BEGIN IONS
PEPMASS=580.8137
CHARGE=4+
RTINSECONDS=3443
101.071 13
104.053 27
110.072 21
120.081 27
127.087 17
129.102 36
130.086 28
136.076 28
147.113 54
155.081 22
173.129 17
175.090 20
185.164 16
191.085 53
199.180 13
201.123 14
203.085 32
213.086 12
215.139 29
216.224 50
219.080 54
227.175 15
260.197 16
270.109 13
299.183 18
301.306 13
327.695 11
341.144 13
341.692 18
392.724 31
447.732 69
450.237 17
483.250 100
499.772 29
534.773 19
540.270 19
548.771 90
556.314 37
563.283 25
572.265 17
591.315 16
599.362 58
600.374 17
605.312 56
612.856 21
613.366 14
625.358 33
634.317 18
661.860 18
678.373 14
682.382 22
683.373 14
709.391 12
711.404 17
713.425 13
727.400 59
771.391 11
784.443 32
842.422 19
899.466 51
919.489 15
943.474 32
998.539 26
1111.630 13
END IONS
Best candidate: FLRAHGPDAMILVDGQPRQAK - very strong
Mods: none; Chemical formula: C102H166N32O28S; Calculated mass: 2319.2270 Da; Precursor error: -0.6 ppm; Backbone bonds with an ion: 11 of 20; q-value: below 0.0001; Residues the ladder does not order: F1-H5, P7-D8, G15-Q16, P17-A20
Ion assignments: 147.113 y1, 599.362 y5, 784.443 y7, 392.724 y7(2+), 899.466 y8, 450.237 y8(2+), 998.539 y9, 499.772 y9(2+), 1111.630 y10, 556.314 y10(2+), 612.856 y11(2+), 678.373 y12(2+), 625.358 b5, 682.382 b6, 341.692 b6(2+), 447.732 b8(2+), 483.250 b9(2+), 548.771 b10(2+), 605.312 b11(2+), 661.860 b12(2+), 129.102 y1-H2O, 130.086 y1-NH3, 201.123 y2-NH3, 127.087 internal GP-CO, 155.081 internal GP, 175.090 internal AM-CO, 199.180 internal IL-CO, 203.085 internal AM, 213.086 internal PD, 227.175 internal IL, 270.109 internal GPD, 341.144 internal GPDA, 101.071 immonium Q, 104.053 immonium M, 110.072 immonium H, 120.081 immonium F

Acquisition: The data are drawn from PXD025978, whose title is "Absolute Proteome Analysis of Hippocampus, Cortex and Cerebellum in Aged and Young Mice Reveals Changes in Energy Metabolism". Origin (species): Mus musculus. Conditions of this sample: strain: C57BL/10J; extract: SDS lysate, MED FASP LysC and trypsin digest. Digestion enzyme: trypsin. These are HCD spectra acquired on Q Exactive HF.